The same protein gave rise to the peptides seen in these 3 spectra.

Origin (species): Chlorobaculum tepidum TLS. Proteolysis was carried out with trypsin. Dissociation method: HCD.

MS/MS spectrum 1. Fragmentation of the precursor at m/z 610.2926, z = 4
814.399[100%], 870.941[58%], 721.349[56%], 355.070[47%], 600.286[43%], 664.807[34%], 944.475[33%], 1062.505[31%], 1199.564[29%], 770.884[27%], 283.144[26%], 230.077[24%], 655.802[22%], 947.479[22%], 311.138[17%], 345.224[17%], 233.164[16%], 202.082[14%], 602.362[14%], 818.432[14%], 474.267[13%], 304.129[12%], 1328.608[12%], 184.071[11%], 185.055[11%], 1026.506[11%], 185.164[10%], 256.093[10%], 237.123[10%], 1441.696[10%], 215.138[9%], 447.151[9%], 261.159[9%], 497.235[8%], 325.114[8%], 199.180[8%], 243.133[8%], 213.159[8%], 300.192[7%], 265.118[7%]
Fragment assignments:
* 345.22 = y3 +LGR
* 474.27 = y4 +E
* 602.36 = y5 +K
* 818.43 = y7 +SE
* 947.48 = y8 +E
* 1062.51 = y9 +D
* 1199.56 = y10 +H
* 600.29 = y10++
* 1328.61 = y11 +E
* 664.81 = y11++
* 1441.70 = y12 +L
* 721.35 = y12++
* 770.88 = y13++ +V
* 814.40 = y14++ +S
* 870.94 = y15++ +L
* 944.48 = y16++ +F
* 230.08 = b2 +ND
* 655.80 = y11-H2O++
* 202.08 = a2
* 185.16 = int(VL-CO)
* 213.16 = int(VL)
* 215.14 = int(LE-CO)
* 233.16 = int(FL-CO)
* 237.12 = int(TY-CO)
* 243.13 = int(LE)
* 261.16 = int(FL)
* 265.12 = int(TY)
* 283.14 = int(YF-CO)
* 300.19 = int(LSV)
* 311.14 = int(YF)
Likeliest peptide: NDGTYFLSVLEHDESEKELGR
ID confidence: almost certain

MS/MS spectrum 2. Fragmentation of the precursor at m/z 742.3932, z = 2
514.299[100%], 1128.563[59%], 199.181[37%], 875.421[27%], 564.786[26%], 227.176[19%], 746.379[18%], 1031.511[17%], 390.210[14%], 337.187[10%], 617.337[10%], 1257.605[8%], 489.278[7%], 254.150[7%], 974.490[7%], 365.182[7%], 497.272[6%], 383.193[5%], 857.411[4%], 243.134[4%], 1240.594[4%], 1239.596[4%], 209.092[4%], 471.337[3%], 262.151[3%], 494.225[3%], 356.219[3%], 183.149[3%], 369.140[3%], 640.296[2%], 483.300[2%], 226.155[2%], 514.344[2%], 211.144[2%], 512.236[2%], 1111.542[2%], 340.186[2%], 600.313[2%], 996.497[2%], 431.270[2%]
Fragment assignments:
* 262.15 = y2 +SR
* 390.21 = y4 +GA
* 489.28 = y5 +V
* 617.34 = y6 +Q
* 746.38 = y7 +E
* 875.42 = y8 +E
* 974.49 = y9 +V
* 1031.51 = y10 +G
* 1128.56 = y11 +P
* 564.79 = y11++
* 1257.61 = y12 +E
* 227.18 = b2 +LI
* 356.22 = b3 +E
* 600.31 = y6-NH3
* 365.18 = y7-NH3++
* 857.41 = y8-H2O
* 1111.54 = y11-NH3
* 1239.60 = y12-H2O
* 199.18 = a2
* 243.13 = int(IE)
* 254.15 = int(PGV)
* 340.19 = int(IEP)
* 383.19 = int(EPGV)
* 512.24 = int(PGVEE)
* 640.30 = int(PGVEEQ)
* 1240.59 = y12-H2O M+1
Likeliest peptide: LIEPGVEEQVGASR
ID confidence: almost certain

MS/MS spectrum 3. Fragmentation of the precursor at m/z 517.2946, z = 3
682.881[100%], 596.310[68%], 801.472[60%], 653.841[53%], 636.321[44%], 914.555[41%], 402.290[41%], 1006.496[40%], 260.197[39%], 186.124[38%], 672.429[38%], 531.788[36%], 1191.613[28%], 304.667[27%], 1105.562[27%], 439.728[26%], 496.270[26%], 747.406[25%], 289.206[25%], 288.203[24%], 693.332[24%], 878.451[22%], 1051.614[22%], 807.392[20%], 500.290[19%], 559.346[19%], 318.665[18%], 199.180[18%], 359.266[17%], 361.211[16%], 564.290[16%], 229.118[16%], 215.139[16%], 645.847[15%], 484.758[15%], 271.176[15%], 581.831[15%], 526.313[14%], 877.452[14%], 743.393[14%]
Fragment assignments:
* 260.20 = y2 +IK
* 359.27 = y3 +V
* 559.35 = y5 +AE
* 672.43 = y6 +L
* 801.47 = y7 +E
* 914.56 = y8 +L
* 1051.61 = y9 +H
* 526.31 = y9++
* 682.88 = y12++ +GQQ
* 186.12 = b2 +GK
* 636.32 = b6
* 318.67 = b6++
* 878.45 = b8 +LE
* 439.73 = b8++
* 496.27 = b9++ +L
* 531.79 = b10++ +A
* 1191.61 = b11 +E
* 596.31 = b11++
* 645.85 = b12++ +V
* 581.83 = y10-NH3++
* 229.12 = int(EV)
Likeliest peptide: GKGQQHLELAEVIK
ID confidence: almost certain

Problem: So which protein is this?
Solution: DUF2971 domain-containing protein (CT1589, Q8KC37).

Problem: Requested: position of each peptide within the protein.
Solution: NDGTYFLSVLEHDESEKELGR (129-149), GKGQQHLELAEVIK (190-203), LIEPGVEEQVGASR (263-276).

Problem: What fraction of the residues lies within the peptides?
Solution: Coverage: 49 of 342 residues, 14%.